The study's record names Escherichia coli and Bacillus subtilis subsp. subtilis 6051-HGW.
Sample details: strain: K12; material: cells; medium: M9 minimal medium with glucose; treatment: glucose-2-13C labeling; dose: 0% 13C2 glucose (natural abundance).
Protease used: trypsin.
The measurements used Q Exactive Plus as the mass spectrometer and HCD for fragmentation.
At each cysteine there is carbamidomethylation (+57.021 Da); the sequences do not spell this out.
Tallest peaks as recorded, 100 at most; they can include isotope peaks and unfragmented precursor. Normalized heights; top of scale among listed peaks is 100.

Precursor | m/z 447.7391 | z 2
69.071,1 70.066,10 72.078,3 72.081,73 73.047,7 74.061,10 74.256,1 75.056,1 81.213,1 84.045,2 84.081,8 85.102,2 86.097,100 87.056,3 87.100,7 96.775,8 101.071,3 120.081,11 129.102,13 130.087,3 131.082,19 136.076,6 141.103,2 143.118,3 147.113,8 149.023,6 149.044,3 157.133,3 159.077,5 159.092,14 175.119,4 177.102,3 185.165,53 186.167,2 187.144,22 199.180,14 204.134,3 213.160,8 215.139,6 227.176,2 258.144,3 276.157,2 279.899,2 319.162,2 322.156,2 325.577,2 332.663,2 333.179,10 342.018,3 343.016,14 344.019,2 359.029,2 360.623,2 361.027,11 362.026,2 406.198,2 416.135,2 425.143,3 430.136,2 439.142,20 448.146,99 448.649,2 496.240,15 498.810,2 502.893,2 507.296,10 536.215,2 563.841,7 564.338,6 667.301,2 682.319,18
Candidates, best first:
1. VLWYGEK [99%]
Theoretical neutral mass: 893.4647 Da
Error: -1.2 ppm
Explained intensity: 49%
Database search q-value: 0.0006
Protein match: 3-deoxy-manno-octulosonate cytidylyltransferase (kdsB, Q8XDG6)
Protein positions: 214-220
Residues the ladder does not order: V1-L2
Annotation:
72.081  V immonium
84.045  E-H2O immonium
84.081  K-NH3 immonium
86.097  L/I immonium
87.100  L/I immonium iso1
129.102  y1-H2O
130.087  y1-NH3
136.076  Y immonium
147.113  y1
159.092  W immonium
185.165  a2
186.167  a2 iso1
213.160  b2
258.144  y2-H2O
276.157  y2
333.179  y3
496.240  y4
536.215  int(WYGE)
682.319  y5